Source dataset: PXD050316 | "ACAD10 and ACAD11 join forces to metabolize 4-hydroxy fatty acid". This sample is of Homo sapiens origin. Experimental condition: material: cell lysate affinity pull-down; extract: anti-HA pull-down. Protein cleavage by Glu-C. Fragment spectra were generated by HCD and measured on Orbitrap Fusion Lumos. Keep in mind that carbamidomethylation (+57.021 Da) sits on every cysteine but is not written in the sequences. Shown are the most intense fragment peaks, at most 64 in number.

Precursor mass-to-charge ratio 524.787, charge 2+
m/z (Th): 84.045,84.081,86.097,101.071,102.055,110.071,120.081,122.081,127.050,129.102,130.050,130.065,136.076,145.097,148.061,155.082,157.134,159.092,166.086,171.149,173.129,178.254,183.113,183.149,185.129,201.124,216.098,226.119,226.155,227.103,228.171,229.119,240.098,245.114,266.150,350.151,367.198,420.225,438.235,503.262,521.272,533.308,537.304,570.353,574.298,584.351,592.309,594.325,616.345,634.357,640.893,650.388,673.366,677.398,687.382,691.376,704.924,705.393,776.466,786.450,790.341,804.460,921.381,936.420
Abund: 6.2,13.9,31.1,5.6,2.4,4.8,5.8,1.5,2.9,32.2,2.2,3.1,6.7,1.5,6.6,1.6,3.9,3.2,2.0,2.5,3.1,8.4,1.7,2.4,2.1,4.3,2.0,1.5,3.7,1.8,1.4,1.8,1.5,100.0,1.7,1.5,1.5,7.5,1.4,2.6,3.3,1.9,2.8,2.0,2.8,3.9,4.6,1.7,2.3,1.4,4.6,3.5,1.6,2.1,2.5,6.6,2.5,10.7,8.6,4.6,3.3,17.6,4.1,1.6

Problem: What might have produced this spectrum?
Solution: LPGPPATAVPE (prob. 99%)

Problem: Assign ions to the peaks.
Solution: {"148.06": "y1", "245.11": "y2", "533.31": "b6", "634.36": "b7", "705.39": "b8", "804.46": "b9", "130.05": "y1-H2O", "227.10": "y2-H2O", "616.35": "b7-H2O", "687.38": "b8-H2O", "786.45": "b9-H2O", "183.15": "a2", "677.40": "a8", "776.47": "a9", "155.08": "int PG", "266.15": "int PPA", "367.20": "int PPAT", "420.23": "int PGPPA", "438.24": "int PPATA", "521.27": "int PGPPAT", "537.30": "int PPATAV", "84.05": "imm(E-H2O)", "86.10": "imm(L/I)", "102.06": "imm(E)"}

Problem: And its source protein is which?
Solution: Protein SON (SON, P18583), residues 427 to 437.

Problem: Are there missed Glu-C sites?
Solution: No, none.